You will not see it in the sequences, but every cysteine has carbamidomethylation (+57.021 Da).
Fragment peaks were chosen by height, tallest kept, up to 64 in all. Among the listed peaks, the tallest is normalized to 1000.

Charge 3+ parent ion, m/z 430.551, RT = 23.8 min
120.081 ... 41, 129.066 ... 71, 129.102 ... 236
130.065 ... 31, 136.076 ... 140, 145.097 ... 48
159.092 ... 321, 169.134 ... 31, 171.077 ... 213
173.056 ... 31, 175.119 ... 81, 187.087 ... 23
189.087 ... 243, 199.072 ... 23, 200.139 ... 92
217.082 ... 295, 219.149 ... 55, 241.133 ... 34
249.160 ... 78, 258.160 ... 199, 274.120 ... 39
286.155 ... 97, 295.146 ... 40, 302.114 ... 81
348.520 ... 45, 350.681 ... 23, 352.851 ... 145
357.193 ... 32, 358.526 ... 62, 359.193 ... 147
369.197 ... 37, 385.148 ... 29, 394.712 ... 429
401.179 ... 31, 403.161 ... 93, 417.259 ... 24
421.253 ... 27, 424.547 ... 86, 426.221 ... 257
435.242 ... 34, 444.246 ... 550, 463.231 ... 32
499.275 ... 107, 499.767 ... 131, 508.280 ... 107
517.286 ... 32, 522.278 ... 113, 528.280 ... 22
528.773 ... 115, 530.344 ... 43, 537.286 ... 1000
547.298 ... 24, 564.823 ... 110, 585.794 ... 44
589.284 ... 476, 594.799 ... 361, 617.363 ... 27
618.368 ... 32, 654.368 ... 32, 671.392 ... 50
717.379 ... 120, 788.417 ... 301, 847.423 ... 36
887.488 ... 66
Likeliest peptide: TDWVAKYGGHR (secure, 99%)
Mods: none
Matched intensity: 74%
Precursor neutral mass: 1288.631 Da
Order not shown by the fragments: G9-H10
Assignments:
- immonium Y, 136.08
- immonium W, 159.09
- y1, 175.12
- a2, 189.09
- b2-H2O, 199.07
- internal AK, 200.14
- b2, 217.08
- internal WV-CO, 258.16
- internal DW-CO, 274.12
- internal WV, 286.16
- y5++, 295.15
- internal DW, 302.11
- y6-NH3++, 350.68
- internal WVA, 357.19
- y9+++, 358.53
- y6++, 359.19
- y3, 369.20
- b3-H2O, 385.15
- y7++, 394.71
- internal DWV, 401.18
- b3, 403.16
- precursor-H2O+++, 424.55
- y4, 426.22
- y8++, 444.25
- y9-NH3++, 528.77
- y9++, 537.29
- y10-H2O++, 585.79
- y5, 589.28
- y10++, 594.80
- y6, 717.38
- y7, 788.42
- y8, 887.49

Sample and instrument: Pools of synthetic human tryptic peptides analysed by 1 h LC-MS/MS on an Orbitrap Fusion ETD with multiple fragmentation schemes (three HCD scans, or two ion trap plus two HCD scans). Sample details: run type: standard. Peptides were fragmented with HCD. Material: synthetic peptides.